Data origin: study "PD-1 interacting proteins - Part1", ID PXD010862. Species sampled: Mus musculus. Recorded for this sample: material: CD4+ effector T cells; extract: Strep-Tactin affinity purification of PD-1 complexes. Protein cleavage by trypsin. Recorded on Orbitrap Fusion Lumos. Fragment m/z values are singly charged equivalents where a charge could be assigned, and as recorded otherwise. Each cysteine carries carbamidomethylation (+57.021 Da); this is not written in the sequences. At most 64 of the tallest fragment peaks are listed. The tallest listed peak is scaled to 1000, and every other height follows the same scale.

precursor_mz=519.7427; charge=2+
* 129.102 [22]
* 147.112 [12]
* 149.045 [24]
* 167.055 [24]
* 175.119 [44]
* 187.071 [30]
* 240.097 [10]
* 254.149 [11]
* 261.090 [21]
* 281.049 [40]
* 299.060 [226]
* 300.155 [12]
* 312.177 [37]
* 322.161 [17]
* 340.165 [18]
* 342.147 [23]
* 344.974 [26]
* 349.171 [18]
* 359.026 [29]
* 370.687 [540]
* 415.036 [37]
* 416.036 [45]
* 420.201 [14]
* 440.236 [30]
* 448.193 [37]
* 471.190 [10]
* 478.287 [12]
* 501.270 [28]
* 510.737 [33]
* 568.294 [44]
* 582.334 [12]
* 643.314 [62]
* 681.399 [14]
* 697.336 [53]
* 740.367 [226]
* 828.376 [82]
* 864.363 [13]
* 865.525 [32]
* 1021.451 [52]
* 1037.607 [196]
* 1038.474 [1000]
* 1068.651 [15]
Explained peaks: y1 = 175.119, y2 = 312.177, y5-18^2 = 340.165, b3 = 342.147, y5^2 = 349.171, y3 = 440.236, b4 = 471.190, precursor-18^2 = 510.737, y4 = 568.294, y5 = 697.336, y6 = 828.376, b7 = 864.363, precursor = 1038.474
Possible sequences: {"[Gln->pyro-Glu]-QVMEQQHR": "90%"}
Error: -0.4 ppm; Matched intensity: 44%; Protein: Ena/VASP-like protein (Evl, P70429); Residues: 140-147; Observed mass: 1037.471 Da